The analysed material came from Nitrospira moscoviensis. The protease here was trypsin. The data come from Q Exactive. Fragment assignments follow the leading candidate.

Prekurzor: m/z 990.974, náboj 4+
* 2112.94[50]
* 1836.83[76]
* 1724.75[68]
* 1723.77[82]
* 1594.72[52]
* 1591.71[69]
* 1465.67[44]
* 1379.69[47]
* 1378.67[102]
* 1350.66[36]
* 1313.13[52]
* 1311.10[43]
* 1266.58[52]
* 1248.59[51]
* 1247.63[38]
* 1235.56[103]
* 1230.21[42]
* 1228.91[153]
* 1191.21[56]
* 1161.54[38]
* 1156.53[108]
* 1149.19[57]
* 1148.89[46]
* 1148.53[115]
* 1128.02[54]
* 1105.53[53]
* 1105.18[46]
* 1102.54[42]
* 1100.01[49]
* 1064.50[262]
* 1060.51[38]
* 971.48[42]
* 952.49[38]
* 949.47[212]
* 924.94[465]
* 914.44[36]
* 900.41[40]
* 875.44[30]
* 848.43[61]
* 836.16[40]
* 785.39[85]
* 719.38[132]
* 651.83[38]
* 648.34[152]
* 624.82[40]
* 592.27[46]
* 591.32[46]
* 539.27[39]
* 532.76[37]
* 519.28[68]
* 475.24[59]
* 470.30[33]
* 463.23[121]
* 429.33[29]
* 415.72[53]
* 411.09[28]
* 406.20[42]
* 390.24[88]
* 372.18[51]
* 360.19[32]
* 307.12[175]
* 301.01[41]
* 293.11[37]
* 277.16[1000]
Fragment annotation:
277.16: b2
924.94: y17²⁺
1064.50: y10
949.47: y9
1228.91: y35³⁺
648.34: y6
719.38: y7
463.23: y4
1156.53: y22²⁺
1235.56: y24²⁺
1378.67: b12
390.24: b3
1836.83: b35²⁺
1591.71: y15
519.28: b4
848.43: y8
475.24: y9²⁺
1191.21: y34³⁺
1128.02: y21²⁺
415.72: y8-H2O²⁺
1266.58: y36³⁺
372.18: internal IEE
591.32: y5
1105.18: b31³⁺
1247.63: b11
532.76: y10²⁺
360.19: y7²⁺
875.44: b8
Peptide candidates:
- YLIEEGGIDRTMISAGGYADTRPVESN[Deamidated]DTEAGKSSNR	probable, 95%
Mods: deamidation on N27
Molecular formula: C164H262N48O64S
Intensity explained: 67%
Cleavages seen: 20 of 36